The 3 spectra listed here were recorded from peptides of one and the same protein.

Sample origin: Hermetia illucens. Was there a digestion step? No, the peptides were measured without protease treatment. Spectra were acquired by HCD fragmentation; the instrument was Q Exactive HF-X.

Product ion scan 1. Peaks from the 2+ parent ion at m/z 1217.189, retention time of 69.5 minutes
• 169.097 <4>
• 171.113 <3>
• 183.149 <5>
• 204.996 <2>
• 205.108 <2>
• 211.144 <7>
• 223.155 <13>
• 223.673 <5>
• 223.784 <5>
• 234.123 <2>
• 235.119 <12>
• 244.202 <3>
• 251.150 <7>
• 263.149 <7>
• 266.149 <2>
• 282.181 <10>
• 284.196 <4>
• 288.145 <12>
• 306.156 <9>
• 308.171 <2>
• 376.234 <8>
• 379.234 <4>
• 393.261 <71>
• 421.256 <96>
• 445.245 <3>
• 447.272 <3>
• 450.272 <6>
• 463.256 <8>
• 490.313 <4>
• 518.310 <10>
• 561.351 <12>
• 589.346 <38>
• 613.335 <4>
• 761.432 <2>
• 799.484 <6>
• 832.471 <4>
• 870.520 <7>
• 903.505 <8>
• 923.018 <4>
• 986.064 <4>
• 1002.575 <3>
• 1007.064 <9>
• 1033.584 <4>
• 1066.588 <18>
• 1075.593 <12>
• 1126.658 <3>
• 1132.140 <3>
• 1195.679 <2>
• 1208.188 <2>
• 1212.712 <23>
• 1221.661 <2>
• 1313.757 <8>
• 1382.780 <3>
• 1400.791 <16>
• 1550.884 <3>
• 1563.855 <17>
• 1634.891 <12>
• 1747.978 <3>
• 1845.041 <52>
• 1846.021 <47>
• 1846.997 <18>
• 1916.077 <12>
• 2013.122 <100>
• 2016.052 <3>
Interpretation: GLLHPAPLAYSTPLVAARAAPLAY [0.99]
Peak annotations:
• 169.097 <4> = int. PA
• 171.113 <3> = b_2
• 183.149 <5> = int. PL-CO
• 204.996 <2> = none
• 205.108 <2> = none
• 211.144 <7> = int. PL
• 223.155 <13> = int. LH-CO
• 223.673 <5> = none
• 223.784 <5> = none
• 234.123 <2> = none
• 235.119 <12> = int. HP
• 244.202 <3> = none
• 251.150 <7> = int. LH
• 263.149 <7> = none
• 266.149 <2> = int. PAP
• 282.181 <10> = int. APL
• 284.196 <4> = b_3
• 288.145 <12> = none
• 306.156 <9> = int. HPA
• 308.171 <2> = none
• 376.234 <8> = none
• 379.234 <4> = int. PAPL
• 393.261 <71> = a_4
• 421.256 <96> = b_4
• 445.245 <3> = y_4-H2O
• 447.272 <3> = none
• 450.272 <6> = int. PAPLA
• 463.256 <8> = y_4
• 490.313 <4> = a_5
• 518.310 <10> = b_5
• 561.351 <12> = a_6
• 589.346 <38> = b_6
• 613.335 <4> = int. PAPLAY
• 761.432 <2> = y_7
• 799.484 <6> = b_8
• 832.471 <4> = y_8
• 870.520 <7> = b_9
• 903.505 <8> = y_9
• 923.018 <4> = y_18++
• 986.064 <4> = b_20++
• 1002.575 <3> = y_10
• 1007.064 <9> = y_20++
• 1033.584 <4> = b_10
• 1066.588 <18> = y_21-H2O++
• 1075.593 <12> = y_21++
• 1126.658 <3> = b_23++
• 1132.140 <3> = y_22++
• 1195.679 <2> = y_12-NH3
• 1208.188 <2> = precursor-H2O++
• 1212.712 <23> = y_12
• 1221.661 <2> = b_12
• 1313.757 <8> = y_13
• 1382.780 <3> = y_14-H2O
• 1400.791 <16> = y_14
• 1550.884 <3> = none
• 1563.855 <17> = y_15
• 1634.891 <12> = y_16
• 1747.978 <3> = y_17
• 1845.041 <52> = y_18
• 1846.021 <47> = none
• 1846.997 <18> = none
• 1916.077 <12> = y_19
• 2013.122 <100> = y_20
• 2016.052 <3> = none

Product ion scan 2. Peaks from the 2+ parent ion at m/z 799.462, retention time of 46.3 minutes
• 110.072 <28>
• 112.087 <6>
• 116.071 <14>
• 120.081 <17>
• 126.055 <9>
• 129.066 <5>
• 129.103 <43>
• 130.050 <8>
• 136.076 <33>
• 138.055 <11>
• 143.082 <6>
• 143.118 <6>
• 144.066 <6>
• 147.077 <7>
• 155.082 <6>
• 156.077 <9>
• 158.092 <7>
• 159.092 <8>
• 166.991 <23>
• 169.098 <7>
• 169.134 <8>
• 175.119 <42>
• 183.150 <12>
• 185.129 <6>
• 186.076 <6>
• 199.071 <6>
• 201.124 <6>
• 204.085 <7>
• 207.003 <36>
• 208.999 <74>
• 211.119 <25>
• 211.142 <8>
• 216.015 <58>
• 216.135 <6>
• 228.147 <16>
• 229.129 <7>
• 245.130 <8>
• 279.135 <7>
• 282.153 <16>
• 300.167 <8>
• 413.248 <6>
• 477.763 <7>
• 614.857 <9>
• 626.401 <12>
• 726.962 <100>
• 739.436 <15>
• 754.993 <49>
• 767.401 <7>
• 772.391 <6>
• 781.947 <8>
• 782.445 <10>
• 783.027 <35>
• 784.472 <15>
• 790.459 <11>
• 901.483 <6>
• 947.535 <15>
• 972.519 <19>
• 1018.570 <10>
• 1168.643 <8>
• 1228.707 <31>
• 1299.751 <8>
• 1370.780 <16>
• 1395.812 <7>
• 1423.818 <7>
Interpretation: ARAAPLAYSAPVLAAR [0.99]
Peak annotations:
• 110.072 <28> = none
• 112.087 <6> = Imm-R-NH3
• 116.071 <14> = none
• 120.081 <17> = none
• 126.055 <9> = none
• 129.066 <5> = none
• 129.103 <43> = none
• 130.050 <8> = none
• 136.076 <33> = Imm-Y
• 138.055 <11> = none
• 143.082 <6> = none
• 143.118 <6> = none
• 144.066 <6> = none
• 147.077 <7> = none
• 155.082 <6> = none
• 156.077 <9> = none
• 158.092 <7> = y_1-NH3
• 159.092 <8> = none
• 166.991 <23> = none
• 169.098 <7> = none
• 169.134 <8> = none
• 175.119 <42> = y_1
• 183.150 <12> = none
• 185.129 <6> = none
• 186.076 <6> = none
• 199.071 <6> = none
• 201.124 <6> = none
• 204.085 <7> = none
• 207.003 <36> = none
• 208.999 <74> = none
• 211.119 <25> = b_2-NH3
• 211.142 <8> = none
• 216.015 <58> = none
• 216.135 <6> = none
• 228.147 <16> = b_2
• 229.129 <7> = y_2-NH3
• 245.130 <8> = none
• 279.135 <7> = none
• 282.153 <16> = b_3-NH3
• 300.167 <8> = y_3-NH3
• 413.248 <6> = y_4-NH3
• 477.763 <7> = b_10-H2O++
• 614.857 <9> = y_12++
• 626.401 <12> = y_6
• 726.962 <100> = none
• 739.436 <15> = none
• 754.993 <49> = none
• 767.401 <7> = none
• 772.391 <6> = none
• 781.947 <8> = none
• 782.445 <10> = none
• 783.027 <35> = none
• 784.472 <15> = y_8
• 790.459 <11> = precursor-H2O++
• 901.483 <6> = b_9
• 947.535 <15> = y_9
• 972.519 <19> = b_10
• 1018.570 <10> = y_10
• 1168.643 <8> = b_12
• 1228.707 <31> = y_12
• 1299.751 <8> = y_13
• 1370.780 <16> = y_14
• 1395.812 <7> = a_15
• 1423.818 <7> = b_15

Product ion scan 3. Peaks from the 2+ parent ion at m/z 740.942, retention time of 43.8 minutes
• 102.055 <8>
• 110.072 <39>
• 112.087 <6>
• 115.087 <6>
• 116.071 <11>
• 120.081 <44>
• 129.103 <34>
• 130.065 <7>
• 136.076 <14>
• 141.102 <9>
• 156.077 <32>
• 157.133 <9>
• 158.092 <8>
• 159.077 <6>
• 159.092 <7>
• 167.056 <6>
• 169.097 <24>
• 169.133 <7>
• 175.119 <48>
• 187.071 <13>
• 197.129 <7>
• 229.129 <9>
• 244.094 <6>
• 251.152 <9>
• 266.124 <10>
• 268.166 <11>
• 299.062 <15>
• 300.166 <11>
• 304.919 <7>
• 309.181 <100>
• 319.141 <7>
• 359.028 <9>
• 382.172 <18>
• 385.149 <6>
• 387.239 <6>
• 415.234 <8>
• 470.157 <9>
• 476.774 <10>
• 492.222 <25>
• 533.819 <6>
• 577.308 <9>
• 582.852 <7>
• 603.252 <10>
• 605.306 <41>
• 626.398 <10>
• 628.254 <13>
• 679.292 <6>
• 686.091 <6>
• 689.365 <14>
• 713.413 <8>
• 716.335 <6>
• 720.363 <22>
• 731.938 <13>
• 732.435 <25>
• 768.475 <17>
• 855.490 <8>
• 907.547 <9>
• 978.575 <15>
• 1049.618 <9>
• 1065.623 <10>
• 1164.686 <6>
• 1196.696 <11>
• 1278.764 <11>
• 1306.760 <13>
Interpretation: APVFAARAAPIVAAR [0.99]
Peak annotations:
• 102.055 <8> = none
• 110.072 <39> = none
• 112.087 <6> = Imm-R-NH3
• 115.087 <6> = none
• 116.071 <11> = none
• 120.081 <44> = Imm-F
• 129.103 <34> = none
• 130.065 <7> = none
• 136.076 <14> = none
• 141.102 <9> = a_2
• 156.077 <32> = none
• 157.133 <9> = none
• 158.092 <8> = y_1-NH3
• 159.077 <6> = none
• 159.092 <7> = none
• 167.056 <6> = none
• 169.097 <24> = b_2
• 169.133 <7> = none
• 175.119 <48> = y_1
• 187.071 <13> = none
• 197.129 <7> = none
• 229.129 <9> = y_2-NH3
• 244.094 <6> = none
• 251.152 <9> = none
• 266.124 <10> = none
• 268.166 <11> = b_3
• 299.062 <15> = none
• 300.166 <11> = y_3-NH3
• 304.919 <7> = none
• 309.181 <100> = none
• 319.141 <7> = none
• 359.028 <9> = none
• 382.172 <18> = none
• 385.149 <6> = none
• 387.239 <6> = a_4
• 415.234 <8> = b_4
• 470.157 <9> = none
• 476.774 <10> = b_10++
• 492.222 <25> = none
• 533.819 <6> = y_11++
• 577.308 <9> = none
• 582.852 <7> = b_12++
• 603.252 <10> = none
• 605.306 <41> = none
• 626.398 <10> = y_6
• 628.254 <13> = none
• 679.292 <6> = none
• 686.091 <6> = none
• 689.365 <14> = none
• 713.413 <8> = b_7
• 716.335 <6> = none
• 720.363 <22> = none
• 731.938 <13> = precursor-H2O++
• 732.435 <25> = precursor-NH3++
• 768.475 <17> = y_8
• 855.490 <8> = b_9
• 907.547 <9> = y_9-NH3
• 978.575 <15> = y_10-NH3
• 1049.618 <9> = y_11-NH3
• 1065.623 <10> = b_11
• 1164.686 <6> = b_12
• 1196.696 <11> = y_12-NH3
• 1278.764 <11> = a_14
• 1306.760 <13> = b_14

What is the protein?
Larval cuticle protein A2B (HERILL_LOCUS6310, A0A7R8YT67).

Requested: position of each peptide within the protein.
GLLHPAPLAYSTPLVAARAAPLAY (41-64), ARAAPLAYSAPVLAAR (57-72), APVFAARAAPIVAAR (100-114).

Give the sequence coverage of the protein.
Coverage: 47 of 225 residues, 21%.